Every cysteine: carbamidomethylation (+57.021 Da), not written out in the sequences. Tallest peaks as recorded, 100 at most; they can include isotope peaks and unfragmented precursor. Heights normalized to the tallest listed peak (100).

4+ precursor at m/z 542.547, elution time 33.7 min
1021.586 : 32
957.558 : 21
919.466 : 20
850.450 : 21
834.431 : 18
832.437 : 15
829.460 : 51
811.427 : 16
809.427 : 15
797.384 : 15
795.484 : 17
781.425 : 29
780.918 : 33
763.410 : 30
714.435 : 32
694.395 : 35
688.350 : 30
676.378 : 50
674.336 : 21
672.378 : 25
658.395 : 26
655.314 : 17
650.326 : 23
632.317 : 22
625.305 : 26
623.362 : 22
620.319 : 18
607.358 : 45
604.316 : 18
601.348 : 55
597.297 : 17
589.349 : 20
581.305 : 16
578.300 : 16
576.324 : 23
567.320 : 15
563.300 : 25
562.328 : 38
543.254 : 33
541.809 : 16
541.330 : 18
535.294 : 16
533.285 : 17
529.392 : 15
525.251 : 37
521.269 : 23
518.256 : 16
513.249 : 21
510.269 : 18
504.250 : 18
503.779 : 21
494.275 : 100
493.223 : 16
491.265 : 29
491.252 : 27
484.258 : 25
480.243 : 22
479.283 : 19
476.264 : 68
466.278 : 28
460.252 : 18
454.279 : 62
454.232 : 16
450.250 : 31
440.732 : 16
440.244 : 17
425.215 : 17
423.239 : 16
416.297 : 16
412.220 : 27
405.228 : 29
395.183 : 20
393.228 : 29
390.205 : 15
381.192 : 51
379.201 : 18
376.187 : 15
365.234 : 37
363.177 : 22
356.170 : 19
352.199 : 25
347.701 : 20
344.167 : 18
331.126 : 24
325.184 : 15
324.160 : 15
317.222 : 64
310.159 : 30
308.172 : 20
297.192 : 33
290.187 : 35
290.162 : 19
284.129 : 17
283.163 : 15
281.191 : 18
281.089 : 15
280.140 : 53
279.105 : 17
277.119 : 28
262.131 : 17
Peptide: LAAHTLSSSSSPAKDLFHAVK
Probability correct: 99%
Other candidates: nothing close
PTMs: none; Theoretical neutral mass: 2166.1433 Da; Cleavages seen: 10 of 20; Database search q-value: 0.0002; Neutral mass: 2166.159 Da
Labelled peaks: 280.14 -> internal-AAH, 297.19 -> internal-PAK, 308.17 -> internal-HAV, 317.22 -> y3, 347.70 -> b7²⁺, 352.20 -> internal-HTL, 365.23 -> a4, 376.19 -> internal-DLF, 381.19 -> internal-AAHT, 393.23 -> b4, 412.22 -> internal-PAKD, 423.24 -> internal-AHTL, 454.28 -> y4, 466.28 -> a5, 476.26 -> b5-H2O, 479.28 -> y8²⁺, 494.28 -> b5, 513.25 -> internal-DLFH, 589.35 -> b6-H2O, 601.35 -> y5, 607.36 -> b6, 672.38 -> internal-PAKDLF, 676.38 -> b7-H2O, 694.40 -> b7, 714.44 -> y6, 763.41 -> b8-H2O, 780.92 -> y15²⁺, 781.43 -> y15²⁺ isotope, 829.46 -> y7, 850.45 -> b9-H2O, 957.56 -> y8

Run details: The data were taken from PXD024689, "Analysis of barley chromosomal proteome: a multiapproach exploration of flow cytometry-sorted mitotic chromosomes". Sample source (organism): Hordeum vulgare. Conditions of this sample: strain: Morex. Digestion: trypsin. The instrument used was maXis.